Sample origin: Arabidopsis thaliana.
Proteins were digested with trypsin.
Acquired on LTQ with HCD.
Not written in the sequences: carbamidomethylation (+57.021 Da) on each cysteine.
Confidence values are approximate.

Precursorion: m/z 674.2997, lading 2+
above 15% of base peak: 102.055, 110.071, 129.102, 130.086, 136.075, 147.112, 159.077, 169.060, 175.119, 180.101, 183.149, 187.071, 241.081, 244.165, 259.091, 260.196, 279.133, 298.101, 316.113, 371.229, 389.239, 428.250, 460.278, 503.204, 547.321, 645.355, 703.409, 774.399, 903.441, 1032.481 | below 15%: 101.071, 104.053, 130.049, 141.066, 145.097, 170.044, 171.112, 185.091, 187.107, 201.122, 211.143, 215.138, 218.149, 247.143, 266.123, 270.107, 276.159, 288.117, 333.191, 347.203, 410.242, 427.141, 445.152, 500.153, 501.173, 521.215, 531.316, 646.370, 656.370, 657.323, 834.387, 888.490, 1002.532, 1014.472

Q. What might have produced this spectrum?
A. [Acetyl]-SGEEEENAAELK
Estimated confidence: 99%

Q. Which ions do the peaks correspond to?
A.
| m/z | ion |
|---|---|
| 102.055 | a1 |
| 129.102 | y1-H2O |
| 130.049 | b1 |
| 130.086 | y1-NH3 |
| 147.112 | y1 |
| 159.077 | a2 |
| 169.060 | b2-H2O |
| 187.071 | b2 |
| 241.081 | internal-EE-H2O |
| 259.091 | internal-EE |
| 260.196 | y2 |
| 288.117 | a3 |
| 298.101 | b3-H2O |
| 316.113 | b3 |
| 371.229 | y3-H2O |
| 389.239 | y3 |
| 427.141 | b4-H2O |
| 445.152 | b4 |
| 460.278 | y4 |
| 531.316 | y5 |
| 645.355 | y6 |
| 774.399 | y7 |
| 903.441 | y8 |
| 1014.472 | y9-H2O |
| 1032.481 | y9 |

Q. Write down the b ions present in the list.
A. b1, b2, b3 and b4.